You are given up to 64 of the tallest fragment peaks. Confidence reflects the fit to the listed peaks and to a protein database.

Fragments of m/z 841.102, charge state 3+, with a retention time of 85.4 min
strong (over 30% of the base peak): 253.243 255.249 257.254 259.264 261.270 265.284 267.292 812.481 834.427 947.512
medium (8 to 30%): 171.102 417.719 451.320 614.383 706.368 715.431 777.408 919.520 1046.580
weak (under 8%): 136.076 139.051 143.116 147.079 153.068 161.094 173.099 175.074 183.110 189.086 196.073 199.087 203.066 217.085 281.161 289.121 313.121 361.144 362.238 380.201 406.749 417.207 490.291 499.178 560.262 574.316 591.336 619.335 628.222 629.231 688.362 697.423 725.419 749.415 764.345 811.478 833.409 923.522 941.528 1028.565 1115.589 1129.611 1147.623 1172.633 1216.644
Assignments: y1 +K(+304.21) 451.320, y2 +Y 614.383, y3 +T 715.431, y4 +P 812.481, y4(2+) 406.749, y5 +E 941.528, y6 +S 1028.565, y7 +S 1115.589, b1 +(+304.21)-G 362.238, b2 +Q 490.291, b3 +E 619.335, b4 +S 706.368, b5 +A 777.408, b6 +G 834.427, b7 +I 947.512, b8 +V 1046.580, b9 +T 1147.623, y3-H2O 697.423, y5-H2O 923.522, b4-H2O 688.362, b9-H2O 1129.611, b10-H2O 1216.644, a3 591.336, a5 749.415, a7 919.520, internal-TS-CO 161.094, internal-TS 189.086, internal-SD 203.066, imm(Y) 136.076
Proposed peptide: (+304.21)-GQESAGIVTSDGSSEPTYK(+304.21)
P(correct): 99%
Modified residues: a TMTpro tag on the N-terminus and a TMTpro tag on K19 | Elemental formula: C95[13C]14H175N23[15N]4O40 | Calculated mass: 2520.2841 Da | Intensity explained: 45% | Backbone bonds with an ion: 16 of 18 | Order not shown by the fragments: S10-G12

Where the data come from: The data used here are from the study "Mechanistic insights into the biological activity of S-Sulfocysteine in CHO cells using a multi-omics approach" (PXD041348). The analysed material came from Cricetulus griseus. Conditions of this sample: run type: fraction series; strain: CHO-K1 GS; material: cells; extract: tryptic peptides, high pH reversed-phase fraction; fraction: fraction 2. Digestion was done with trypsin. Data acquired on timsTOF Pro.